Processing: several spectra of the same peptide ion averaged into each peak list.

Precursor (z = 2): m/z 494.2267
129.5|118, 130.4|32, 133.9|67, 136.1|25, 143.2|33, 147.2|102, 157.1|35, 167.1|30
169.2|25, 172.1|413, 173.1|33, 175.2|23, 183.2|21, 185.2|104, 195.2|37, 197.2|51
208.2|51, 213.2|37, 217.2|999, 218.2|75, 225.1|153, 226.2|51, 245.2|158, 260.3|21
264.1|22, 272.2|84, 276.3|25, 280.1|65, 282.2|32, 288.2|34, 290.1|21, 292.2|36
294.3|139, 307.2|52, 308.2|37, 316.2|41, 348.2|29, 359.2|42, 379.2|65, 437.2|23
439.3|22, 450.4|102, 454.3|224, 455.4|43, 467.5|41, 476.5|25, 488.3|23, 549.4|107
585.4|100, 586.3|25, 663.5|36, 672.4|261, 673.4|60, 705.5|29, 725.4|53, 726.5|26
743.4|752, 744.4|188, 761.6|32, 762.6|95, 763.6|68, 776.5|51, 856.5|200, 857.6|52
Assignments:
  147.2 y1+
  294.3 y2+
  454.3 y3+
  585.4 y4+
  672.4 y5+
  743.4 y6+
  856.5 y7+
  245.2 b2+
  316.2 b3+
  276.3 y2-H2O+
  437.2 y3-NH3+
  725.4 y6-H2O+
  217.2 a2+
  288.2 a3+
  455.4 y3+ M+1
  586.3 y4+ M+1
  673.4 y5+ M+1
  726.5 y6-H2O+ M+1
  744.4 y6+ M+1
  857.6 y7+ M+1
ID: MLASMC(+57.02)FK
Match confidence: 99%
Molecular formula: C42H70N10O11S3
Explained intensity: 58%
Cleavages seen: 7 of 7

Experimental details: Taxon: Zea mays. How were the ions fragmented? By HCD. Fragments were measured at unit resolution, so match them within 0.5 m/z.